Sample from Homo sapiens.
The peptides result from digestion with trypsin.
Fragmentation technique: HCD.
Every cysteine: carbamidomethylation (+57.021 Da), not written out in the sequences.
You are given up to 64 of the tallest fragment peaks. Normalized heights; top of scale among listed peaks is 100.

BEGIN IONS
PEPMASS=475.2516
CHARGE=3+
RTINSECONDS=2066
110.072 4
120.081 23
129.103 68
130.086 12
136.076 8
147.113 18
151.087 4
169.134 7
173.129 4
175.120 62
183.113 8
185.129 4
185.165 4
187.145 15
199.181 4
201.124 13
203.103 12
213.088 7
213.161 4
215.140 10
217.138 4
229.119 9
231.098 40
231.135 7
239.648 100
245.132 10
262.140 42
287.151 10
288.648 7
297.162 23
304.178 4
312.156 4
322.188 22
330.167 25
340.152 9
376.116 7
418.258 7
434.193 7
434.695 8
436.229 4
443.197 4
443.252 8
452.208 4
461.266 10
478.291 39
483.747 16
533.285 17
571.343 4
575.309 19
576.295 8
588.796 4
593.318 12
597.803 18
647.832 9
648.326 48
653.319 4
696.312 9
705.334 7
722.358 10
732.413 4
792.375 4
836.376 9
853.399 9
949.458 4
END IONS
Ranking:
1. KTEVLMEN(+0.98)FRR, probability 99%
Chemical formula: C61H102N18O19S; Calculated monoisotopic mass: 1422.7289 Da; Mass error: +2.8 ppm; Source protein: RuvB-like 1 (RUVBL1, Q9Y265); Taxon: Homo sapiens
Fragment assignments:
y1	175.120
y3	478.291
y3++	239.648
y4	593.318
y4++	297.162
y5	722.358
y6	853.399
y7++	483.747
y8++	533.285
y9++	597.803
y10++	648.326
b5	571.343
y3-NH3	461.266
y3-NH3++	231.135
y4-H2O	575.309
y4-NH3	576.295
y4-NH3++	288.648
y5-NH3	705.334
y6-NH3	836.376
y7-NH3	949.458
y9-H2O++	588.796
VL-CO internal	185.165
EV-CO internal	201.124
TE-CO internal	203.103
TE-H2O internal	213.088
VL internal	213.161
LM-CO internal	217.138
EV internal	229.119
TE internal	231.098
LM internal	245.132
FR internal	304.178
TEV-H2O internal	312.156
TEV internal	330.167
MEN(+0.98) internal	376.116
TEVL internal	443.252
imm. F	120.081